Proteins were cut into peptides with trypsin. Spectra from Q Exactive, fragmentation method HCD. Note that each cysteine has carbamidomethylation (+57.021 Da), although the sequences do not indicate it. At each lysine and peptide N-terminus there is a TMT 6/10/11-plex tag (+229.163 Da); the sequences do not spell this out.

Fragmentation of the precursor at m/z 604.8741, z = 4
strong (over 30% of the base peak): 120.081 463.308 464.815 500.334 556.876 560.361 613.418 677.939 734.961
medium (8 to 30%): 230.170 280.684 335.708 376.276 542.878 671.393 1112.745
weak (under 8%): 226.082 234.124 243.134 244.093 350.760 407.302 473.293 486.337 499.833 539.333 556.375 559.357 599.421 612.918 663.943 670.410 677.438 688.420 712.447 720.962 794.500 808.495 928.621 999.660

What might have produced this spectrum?
KLIDALIENFLQPSK (0.99)

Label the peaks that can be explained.
376.276 is y_1 +K, 463.308 is y_2 +S, 560.361 is y_3 +P, 280.684 is y_3^2, 688.420 is y_4 +Q, 350.760 is b_2^2 +KL, 407.302 is b_3^2 +I, 928.621 is b_4 +D, 464.815 is b_4^2, 999.660 is b_5 +A, 500.334 is b_5^2, 1112.745 is b_6 +L, 556.876 is b_6^2, 613.418 is b_7^2 +I, 677.939 is b_8^2 +E, 734.961 is b_9^2 +N, 808.495 is b_10^2 +F, 670.410 is y_4-H2O, 671.393 is y_4-NH3, 335.708 is y_4-H2O^2, 226.082 is int. EN-H2O, 243.134 is int. IE, 244.093 is int. EN, 120.081 is imm. F, 230.170 is cleaved tag

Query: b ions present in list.
b2, b3, b4, b5, b6, b7, b8, b9 and b10.

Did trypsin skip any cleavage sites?
The count is 1, after K1.

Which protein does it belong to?
Glucose 1,6-bisphosphate synthase (PGM2L1, Q6PCE3), residues 600 to 614.